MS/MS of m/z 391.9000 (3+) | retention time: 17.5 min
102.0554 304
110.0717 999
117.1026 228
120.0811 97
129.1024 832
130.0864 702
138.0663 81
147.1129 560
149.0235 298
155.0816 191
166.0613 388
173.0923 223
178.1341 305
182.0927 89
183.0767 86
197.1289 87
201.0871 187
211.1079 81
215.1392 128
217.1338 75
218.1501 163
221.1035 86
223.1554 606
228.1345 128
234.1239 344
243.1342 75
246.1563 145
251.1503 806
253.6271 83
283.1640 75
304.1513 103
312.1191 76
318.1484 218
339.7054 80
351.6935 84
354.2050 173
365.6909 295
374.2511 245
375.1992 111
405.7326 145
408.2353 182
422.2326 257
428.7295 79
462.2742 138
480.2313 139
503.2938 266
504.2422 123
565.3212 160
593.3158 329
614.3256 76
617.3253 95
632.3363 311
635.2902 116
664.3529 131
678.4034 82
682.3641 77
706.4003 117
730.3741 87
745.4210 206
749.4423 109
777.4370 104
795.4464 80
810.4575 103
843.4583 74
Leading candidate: LHIHRGEIAK
Confidence in the match: very high
Elemental formula: C52H88N18O13
Precursor mass error: +0.3 ppm
Matched intensity: 45%
Cleavages seen: 6 of 9
Protein: OCIA domain-containing protein 2 (Ociad2, Q9D8W7)
Location: 32-41
Species: Mus musculus
Identified fragments:
ion	m/z
y1 +K	147.1129
y2 +A	218.1501
y7	810.4575
y7²⁺	405.7326
y8²⁺ +I	462.2742
y9³⁺ +H	354.2050
b2 +LH	251.1503
b7	843.4583
b7²⁺	422.2326
y1-H2O	129.1024
y1-NH3	130.0864
a2	223.1554
int. HRGE	480.2313
imm(E)	102.0554
imm(H)	110.0717
Another precursor seems to contribute: VQAELEEARK/3 at m/z 391.55, with b2 228.1345, y3 374.2511, y4 503.2938, y5 632.3363, y6 745.4210

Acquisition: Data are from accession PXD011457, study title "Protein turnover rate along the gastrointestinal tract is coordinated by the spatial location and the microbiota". In terms of species, the sample is from Mus musculus. Sample conditions: fraction: SAX fraction pH 11. Enzyme used for proteolysis: trypsin. Fragmentation technique: HCD.